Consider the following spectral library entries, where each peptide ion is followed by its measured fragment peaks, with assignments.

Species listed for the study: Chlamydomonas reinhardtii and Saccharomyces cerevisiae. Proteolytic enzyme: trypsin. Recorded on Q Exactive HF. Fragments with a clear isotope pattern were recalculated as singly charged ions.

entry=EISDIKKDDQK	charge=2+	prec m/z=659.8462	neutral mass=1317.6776
ProductMz    Rel. Int.    Annotation
102.055      5.2          a1
122.081      13.7
129.066      9.5
129.102      63.3         y1-H2O
130.087      15.6         y1-NH3
147.113      31.7         y1
175.072      7.7          internal-SD-CO
175.119      12.9
197.129      21.8
199.182      8.6
203.066      7.7          internal-SD
203.848      5.2
210.026      63.2
215.140      100.0        a2
225.124      18.7         b2-H2O
240.135      10.8
243.133      18.2         b2
254.860      5.2
257.161      26.6         y2-H2O
258.144      53.6         y2-NH3
265.961      9.8
267.999      7.2
275.172      22.8         y2
312.157      7.8          b3-H2O
390.200      11.5         y3
409.171      7.7
427.180      14.4         b4-H2O
445.193      10.9         b4
505.229      17.0         y4
514.140      5.1
530.281      5.1
600.336      8.2
615.310      6.4          y5-H2O
633.322      22.1         y5
642.329      10.8
650.839      14.5         p-H2O²⁺
651.350      10.3
761.414      23.7         y6
802.395      9.1
874.486      5.4          y7
930.492      7.0
1026.510     11.5         b9-H2O
1044.511     13.2         b9
1076.559     43.5         y9
ID confidence: 99%

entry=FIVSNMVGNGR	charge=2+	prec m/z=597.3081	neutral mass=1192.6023
ProductMz    Rel. Int.    Annotation
84.045       5.6
84.081       13.1
85.011       10.4
86.097       100.0        imm L/I
87.056       4.9          imm N
92.017       4.7
101.071      4.5
102.056      4.8
103.022      7.1
103.039      9.8
110.072      6.0
112.087      3.4          imm R-NH3
118.999      6.8
120.081      45.4         imm F
121.032      3.1
128.082      3.1
129.055      4.7
129.102      41.3
130.087      7.9
134.994      12.0
135.081      6.6
136.076      14.0
141.103      3.2
143.082      3.1
143.094      3.1
143.118      4.4
147.113      17.6
150.989      3.3
153.005      3.0
155.118      6.8
157.097      19.5
157.134      8.2
160.043      6.7
165.077      4.0
169.098      6.9
169.134      4.5
171.048      3.3
171.114      4.1
173.129      7.8
175.120      17.6         y1
176.021      4.1
178.054      14.3
182.154      8.5
183.114      6.3
185.128      9.4
185.165      6.8
187.108      8.2
187.145      9.3
190.054      3.2
197.128      7.5
199.145      5.6
199.181      3.8
200.140      3.3
201.124      19.5
202.083      3.6
203.021      6.1
203.122      7.1
210.026      17.5
213.160      5.2
214.119      3.2
215.139      7.8
223.372      4.9
225.161      4.3
228.135      4.9
229.120      5.3
233.165      75.6         a2
234.123      3.2
240.134      4.2
242.151      4.9
244.092      3.2
260.198      9.5
261.160      46.7         b2
270.181      27.0
298.212      14.6
310.213      3.1
321.130      3.3
339.204      4.8
383.257      9.5
403.206      21.0         y4
456.319      23.8
472.288      3.0
486.343      3.9
502.272      21.9         y5
555.388      18.3
633.313      11.5         y6
654.431      51.2
747.361      12.8         y7
765.413      3.1
766.423      4.1
788.454      5.2
789.455      13.7
834.388      46.2         y8
836.407      6.4
852.462      5.7
853.454      18.9
859.486      3.3
860.491      6.2
923.489      3.1
924.492      13.8
933.457      58.1         y9
ID confidence: 99%

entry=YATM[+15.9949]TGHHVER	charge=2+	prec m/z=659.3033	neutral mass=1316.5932
ProductMz    Rel. Int.    Annotation
129.103      23.9
136.076      89.4         imm Y
143.214      11.4
147.113      9.8
175.119      93.9         y1
207.114      69.1         a2
210.026      39.7
223.965      25.5
223.991      16.6
235.108      99.5         b2
249.092      15.5         internal-TM[+15.9949]
304.218      11.6
318.147      22.7         b3-H2O
336.157      43.2         b3
364.419      10.6
375.734      12.1
376.225      12.2
395.027      12.4
403.230      56.8         y3
488.743      12.4
495.260      11.5
501.251      15.6
510.255      38.1         y9-CH4SO²⁺
540.291      86.9         y4
542.257      41.0         y9²⁺
677.350      35.1         y5
734.370      60.5         y6
835.415      100.0        y7
836.430      13.6
918.456      52.5         y8-CH4SO
982.433      17.6
1019.506     40.0         y9-CH4SO
1090.501     16.5
1253.599     46.2
ID confidence: 99%

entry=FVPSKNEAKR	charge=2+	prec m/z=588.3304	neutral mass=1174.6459
ProductMz    Rel. Int.    Annotation
83.394       1.5
84.045       2.4          imm E-H2O
84.081       9.5          imm K-NH3
86.097       2.5
102.055      3.5          imm E
103.021      1.8
110.071      3.1
112.051      4.0
112.088      3.2          imm R-NH3
115.050      1.9
120.081      10.7         imm F
122.081      4.5
128.071      1.6
129.102      20.0
130.086      4.4
131.081      4.2
134.993      2.2
136.062      5.8
143.118      1.9
147.113      6.4
157.097      2.2          internal-PS-CO
159.078      3.3
175.072      2.6
175.119      20.6         y1
185.092      6.7          internal-PS
185.168      1.8
186.125      4.2
201.124      2.4
203.103      5.0
210.026      7.9
219.150      21.8         a2
232.141      1.7
237.005      2.0
247.145      5.3          b2
258.144      2.5
274.187      2.4
296.924      3.3
304.182      1.7
373.217      3.5          y6²⁺
417.234      1.6
456.261      1.8          y8-H2O²⁺
466.256      2.0
472.292      2.9
473.290      20.9
518.298      2.0
570.230      2.0
579.280      3.4
617.339      4.7          y5
657.421      1.9
832.456      4.7          y7
833.472      2.0
929.518      100.0        y8
ID confidence: 95%

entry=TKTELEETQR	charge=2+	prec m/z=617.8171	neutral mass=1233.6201
ProductMz    Rel. Int.    Annotation
103.040      1.4
110.072      1.4
112.051      4.3
112.088      3.8          imm R-NH3
115.087      1.3
119.082      3.7
129.102      100.0
130.087      2.5
134.994      2.7
136.062      6.2
136.076      3.5
147.078      1.3
147.113      8.1
169.099      1.4
171.078      4.3
175.119      12.5         y1
178.055      5.1
185.130      4.1
186.125      3.6
195.114      4.1
210.027      4.4
212.105      2.1
212.139      10.0         b2-H2O
213.126      2.5          b2-NH3
218.151      4.5
221.094      1.6
223.704      7.3
230.150      37.5         b2
231.101      1.4
258.113      1.9
269.162      4.2
285.122      1.4
303.136      1.6
303.180      1.8          y2
313.189      3.6          b3-H2O
315.203      54.5
331.200      5.0          b3
387.194      3.2
400.183      2.5
402.235      8.7
404.226      7.3          y3
412.221      2.8
429.249      8.3
442.228      1.5          b4-H2O
443.230      2.3
453.214      2.2
471.221      4.0
508.254      3.7
510.266      1.5
533.266      10.6         y4
541.270      1.7
547.255      1.8
550.276      1.6
551.259      14.1
553.265      12.1
567.300      5.4          y9²⁺
574.260      2.5
599.315      4.6
608.815      4.9          p-H2O²⁺
622.324      2.4
662.313      24.3         y5
775.396      18.9         y6
776.411      5.2
892.358      1.6
904.439      26.0         y7
957.442      2.5
961.452      1.5
987.480      15.7         y8-H2O
1005.485     95.8         y8
1234.650     52.0
ID confidence: 99%